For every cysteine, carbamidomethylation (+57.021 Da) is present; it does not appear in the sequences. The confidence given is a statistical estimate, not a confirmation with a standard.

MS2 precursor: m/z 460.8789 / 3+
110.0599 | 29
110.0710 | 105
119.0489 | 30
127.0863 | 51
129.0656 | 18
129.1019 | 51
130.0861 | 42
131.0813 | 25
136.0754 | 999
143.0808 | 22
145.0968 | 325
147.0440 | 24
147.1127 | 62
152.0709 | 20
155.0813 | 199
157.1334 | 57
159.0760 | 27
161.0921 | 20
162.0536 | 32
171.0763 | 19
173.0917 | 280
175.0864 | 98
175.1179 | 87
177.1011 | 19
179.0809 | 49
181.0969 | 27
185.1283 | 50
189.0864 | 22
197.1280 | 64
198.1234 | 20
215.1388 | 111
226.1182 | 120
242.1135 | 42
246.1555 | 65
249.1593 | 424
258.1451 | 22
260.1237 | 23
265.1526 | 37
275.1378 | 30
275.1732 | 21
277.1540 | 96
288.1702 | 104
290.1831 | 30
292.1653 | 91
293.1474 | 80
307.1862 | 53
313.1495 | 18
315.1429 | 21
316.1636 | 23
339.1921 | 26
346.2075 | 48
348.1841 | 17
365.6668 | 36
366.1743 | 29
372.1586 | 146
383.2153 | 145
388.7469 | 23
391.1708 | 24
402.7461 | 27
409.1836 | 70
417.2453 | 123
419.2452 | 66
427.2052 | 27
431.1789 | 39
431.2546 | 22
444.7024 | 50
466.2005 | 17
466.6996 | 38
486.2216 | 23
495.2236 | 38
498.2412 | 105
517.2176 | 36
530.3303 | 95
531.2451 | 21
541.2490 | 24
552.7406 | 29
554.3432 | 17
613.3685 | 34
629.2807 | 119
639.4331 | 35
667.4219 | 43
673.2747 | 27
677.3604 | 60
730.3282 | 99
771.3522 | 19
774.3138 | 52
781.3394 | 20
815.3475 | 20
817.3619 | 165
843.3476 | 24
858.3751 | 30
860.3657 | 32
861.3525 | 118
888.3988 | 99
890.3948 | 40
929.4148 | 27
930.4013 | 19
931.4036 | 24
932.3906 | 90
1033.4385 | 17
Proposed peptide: YLATAST(+27.99)M(+15.99)DHAR - likely; alternatively YLATAS(+27.99)TM(+15.99)DHAR - unlikely
Precursor neutral mass: 1379.615 Da
Explained peaks for the leading candidate:
- immonium H, 110.0710
- immonium Y, 136.0754
- y1, 175.1179
- int. TAS-18, 242.1135
- y2, 246.1555
- a2, 249.1593
- int. TAS, 260.1237
- b2, 277.1540
- y3, 383.2153
- y7^2, 431.1789
- y8^2, 466.6996
- y4, 498.2412
- y9^2, 517.2176
- y10^2, 552.7406
- y6, 774.3138
- y7-18, 843.3476
- y7, 861.3525
- y8, 932.3906
- y9, 1033.4385

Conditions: Species in the dataset: Homo sapiens and Mus musculus. Sample conditions: strain: C57BL/6; material: cerebellum; genotype: wild type; extract: whole tissue lysate (8 M urea); method: Orbitrap Exploris 480. The digestion used trypsin. The fragments were produced by HCD.